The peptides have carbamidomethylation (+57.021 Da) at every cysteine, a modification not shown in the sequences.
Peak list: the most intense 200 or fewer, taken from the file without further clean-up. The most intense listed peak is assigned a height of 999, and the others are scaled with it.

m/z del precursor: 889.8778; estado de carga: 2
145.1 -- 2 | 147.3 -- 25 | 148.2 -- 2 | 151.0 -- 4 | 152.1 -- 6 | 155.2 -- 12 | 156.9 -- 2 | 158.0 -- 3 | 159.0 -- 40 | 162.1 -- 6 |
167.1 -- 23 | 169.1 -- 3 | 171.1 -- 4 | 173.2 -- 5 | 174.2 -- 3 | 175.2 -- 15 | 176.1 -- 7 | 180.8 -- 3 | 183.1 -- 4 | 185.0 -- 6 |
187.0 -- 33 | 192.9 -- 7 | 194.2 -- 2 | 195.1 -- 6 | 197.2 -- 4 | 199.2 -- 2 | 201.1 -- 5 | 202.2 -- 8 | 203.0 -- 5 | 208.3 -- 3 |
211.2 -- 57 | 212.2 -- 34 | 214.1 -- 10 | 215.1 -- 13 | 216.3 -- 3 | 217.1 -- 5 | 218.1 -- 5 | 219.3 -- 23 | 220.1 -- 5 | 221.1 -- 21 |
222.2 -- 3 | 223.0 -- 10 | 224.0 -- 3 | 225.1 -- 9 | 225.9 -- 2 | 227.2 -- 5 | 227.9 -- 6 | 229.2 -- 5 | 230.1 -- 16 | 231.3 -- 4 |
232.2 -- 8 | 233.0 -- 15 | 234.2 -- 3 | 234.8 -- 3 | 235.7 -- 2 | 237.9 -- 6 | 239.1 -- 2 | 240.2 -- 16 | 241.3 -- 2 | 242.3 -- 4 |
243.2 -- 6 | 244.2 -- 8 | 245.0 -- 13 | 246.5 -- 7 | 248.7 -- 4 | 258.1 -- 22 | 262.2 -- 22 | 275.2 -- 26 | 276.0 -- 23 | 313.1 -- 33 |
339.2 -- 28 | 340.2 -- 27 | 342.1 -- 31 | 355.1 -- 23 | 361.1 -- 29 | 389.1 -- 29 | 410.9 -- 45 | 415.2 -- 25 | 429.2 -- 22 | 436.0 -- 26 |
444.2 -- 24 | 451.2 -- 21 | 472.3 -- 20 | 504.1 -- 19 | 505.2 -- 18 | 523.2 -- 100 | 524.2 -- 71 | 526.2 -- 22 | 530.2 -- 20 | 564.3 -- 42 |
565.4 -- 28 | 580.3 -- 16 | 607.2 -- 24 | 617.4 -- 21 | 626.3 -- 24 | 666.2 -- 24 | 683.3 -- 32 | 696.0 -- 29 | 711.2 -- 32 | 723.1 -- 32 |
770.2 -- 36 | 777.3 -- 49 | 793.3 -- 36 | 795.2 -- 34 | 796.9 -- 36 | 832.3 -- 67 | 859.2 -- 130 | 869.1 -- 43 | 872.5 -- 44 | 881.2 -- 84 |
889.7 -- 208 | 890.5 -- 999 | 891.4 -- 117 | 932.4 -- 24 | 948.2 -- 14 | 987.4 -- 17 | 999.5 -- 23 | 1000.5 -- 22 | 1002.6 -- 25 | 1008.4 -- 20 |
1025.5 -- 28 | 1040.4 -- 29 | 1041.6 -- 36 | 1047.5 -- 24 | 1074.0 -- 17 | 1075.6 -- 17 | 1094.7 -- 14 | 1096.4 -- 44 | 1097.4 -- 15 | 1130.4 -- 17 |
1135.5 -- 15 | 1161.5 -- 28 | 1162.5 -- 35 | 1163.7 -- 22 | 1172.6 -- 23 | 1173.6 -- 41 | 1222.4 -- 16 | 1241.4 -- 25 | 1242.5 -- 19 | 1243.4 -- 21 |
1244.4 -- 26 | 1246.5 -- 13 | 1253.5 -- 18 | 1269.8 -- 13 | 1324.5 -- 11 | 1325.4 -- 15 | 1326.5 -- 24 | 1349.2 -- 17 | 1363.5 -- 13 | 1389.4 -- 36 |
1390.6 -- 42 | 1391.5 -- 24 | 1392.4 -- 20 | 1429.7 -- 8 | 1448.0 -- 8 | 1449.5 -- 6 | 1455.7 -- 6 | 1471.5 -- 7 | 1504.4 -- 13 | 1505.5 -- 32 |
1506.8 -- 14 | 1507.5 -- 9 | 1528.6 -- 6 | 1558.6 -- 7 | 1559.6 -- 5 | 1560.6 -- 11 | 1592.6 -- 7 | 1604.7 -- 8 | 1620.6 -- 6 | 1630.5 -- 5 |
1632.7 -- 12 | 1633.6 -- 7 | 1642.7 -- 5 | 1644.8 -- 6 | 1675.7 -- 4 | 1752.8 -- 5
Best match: DASDDLDDLNFFNQK with a sodium ion in place of a proton (+21.982 Da) (unlocalised)
ID confidence: very likely
Alternatives: none
Source protein: Eukaryotic translation initiation factor 2 subunit 2 (EIF2S2, P20042); Protein positions: 65-79; Taxon: Homo sapiens; Observed mass: 1777.741 Da
Labelled peaks: 159.0 a2, 169.1 b2-H2O, 187.0 b2, 275.2 y2, 361.1 a4, 504.1 b5, 683.3 y5, 696.0 y11^2, 796.9 y13^2, 832.3 y14^2, 869.1 b8, 881.2 precursor-H2O^2, 1025.5 y8, 1096.4 b10, 1097.4 b10 iso1, 1162.5 y9, 1163.7 y9 iso1, 1243.4 b11, 1390.6 y11, 1391.5 y11 iso1, 1505.5 y12, 1604.7 a14, 1632.7 b14, 1633.6 b14 iso1

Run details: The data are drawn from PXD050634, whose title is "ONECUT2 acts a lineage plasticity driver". Origin (species): Homo sapiens. Myc-Trap pull-down of ONECUT2-myc, gel-enhanced in-gel tryptic digestion, 50-cm EASY-Spray C18 column, 1-h gradient, Orbitrap Fusion Lumos DDA, HCD with ion trap MS/MS. Sample conditions: treatment: Myc-Trap pull-down (bait ONECUT2-myc); extract: Myc-Trap immunoprecipitate, in-gel tryptic digest. Proteins were digested with trypsin. What were the spectra measured on? Orbitrap Fusion Lumos. Low-resolution MS/MS; allow 0.5 m/z on fragment masses.